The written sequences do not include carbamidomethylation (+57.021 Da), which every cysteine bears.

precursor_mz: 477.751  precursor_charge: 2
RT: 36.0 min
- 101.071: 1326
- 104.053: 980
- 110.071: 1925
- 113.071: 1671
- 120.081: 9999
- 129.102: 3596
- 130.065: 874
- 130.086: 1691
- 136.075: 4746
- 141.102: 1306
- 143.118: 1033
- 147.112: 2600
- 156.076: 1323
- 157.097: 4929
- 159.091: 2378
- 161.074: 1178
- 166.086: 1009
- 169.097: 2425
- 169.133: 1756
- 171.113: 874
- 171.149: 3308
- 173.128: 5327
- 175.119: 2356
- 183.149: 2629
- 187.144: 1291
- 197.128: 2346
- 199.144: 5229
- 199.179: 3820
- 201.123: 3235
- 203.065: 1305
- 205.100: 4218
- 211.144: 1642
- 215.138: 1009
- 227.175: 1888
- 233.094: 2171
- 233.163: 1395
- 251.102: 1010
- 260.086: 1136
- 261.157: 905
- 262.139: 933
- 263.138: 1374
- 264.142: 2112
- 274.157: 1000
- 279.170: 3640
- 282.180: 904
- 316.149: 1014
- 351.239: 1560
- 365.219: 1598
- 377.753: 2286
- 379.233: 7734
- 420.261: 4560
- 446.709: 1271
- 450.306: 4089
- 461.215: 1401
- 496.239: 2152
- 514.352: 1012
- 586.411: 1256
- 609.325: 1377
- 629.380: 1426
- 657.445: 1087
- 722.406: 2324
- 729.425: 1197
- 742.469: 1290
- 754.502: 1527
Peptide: TMLISFDK (0.99)
Elemental formula: C43H71N9O13S; Explained intensity: 22%; Measured neutral mass: 953.487 Da; Order not fixed by the main ion series: T1-M2, S5-F6
Annotated peaks:
- 101.071: 1326 unknown
- 104.053: 980 M immonium
- 110.071: 1925 unknown
- 113.071: 1671 unknown
- 120.081: 9999 F immonium
- 129.102: 3596 y1-18
- 130.065: 874 unknown
- 130.086: 1691 y1-17
- 136.075: 4746 unknown
- 141.102: 1306 unknown
- 143.118: 1033 unknown
- 147.112: 2600 y1
- 156.076: 1323 unknown
- 157.097: 4929 unknown
- 159.091: 2378 unknown
- 161.074: 1178 unknown
- 166.086: 1009 unknown
- 169.097: 2425 unknown
- 169.133: 1756 unknown
- 171.113: 874 unknown
- 171.149: 3308 unknown
- 173.128: 5327 unknown
- 175.119: 2356 unknown
- 183.149: 2629 unknown
- 187.144: 1291 unknown
- 197.128: 2346 unknown
- 199.144: 5229 unknown
- 199.179: 3820 unknown
- 201.123: 3235 unknown
- 203.065: 1305 unknown
- 205.100: 4218 a2
- 211.144: 1642 unknown
- 215.138: 1009 unknown
- 227.175: 1888 unknown
- 233.094: 2171 b2
- 233.163: 1395 unknown
- 251.102: 1010 unknown
- 260.086: 1136 unknown
- 261.157: 905 unknown
- 262.139: 933 y2
- 263.138: 1374 unknown
- 264.142: 2112 unknown
- 274.157: 1000 unknown
- 279.170: 3640 unknown
- 282.180: 904 unknown
- 316.149: 1014 unknown
- 351.239: 1560 unknown
- 365.219: 1598 unknown
- 377.753: 2286 unknown
- 379.233: 7734 unknown
- 420.261: 4560 unknown
- 446.709: 1271 unknown
- 450.306: 4089 unknown
- 461.215: 1401 unknown
- 496.239: 2152 y4
- 514.352: 1012 unknown
- 586.411: 1256 unknown
- 609.325: 1377 y5
- 629.380: 1426 unknown
- 657.445: 1087 unknown
- 722.406: 2324 y6
- 729.425: 1197 unknown
- 742.469: 1290 unknown
- 754.502: 1527 unknown

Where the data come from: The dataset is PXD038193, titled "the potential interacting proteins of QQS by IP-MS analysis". Organism(s): Arabidopsis thaliana. The study looks for proteins that interact with QQS in Arabidopsis anthers at flower stages 12-15. Anthers from plants overexpressing tagged QQS (35S:QQS-Flag or 35S:QQS-GFP) and from wild type were immunoprecipitated with anti-FLAG or anti-GFP and analysed by MS. Wild type serves as the background control for each tag. Sample details: material: anthers; time: flower stage 12-15; genotype: QQS overexpression (35S:QQS-GFP); extract: anti-GFP immunoprecipitation. The enzyme used for digestion was trypsin. MS2 spectra: HCD, acquired on LTQ.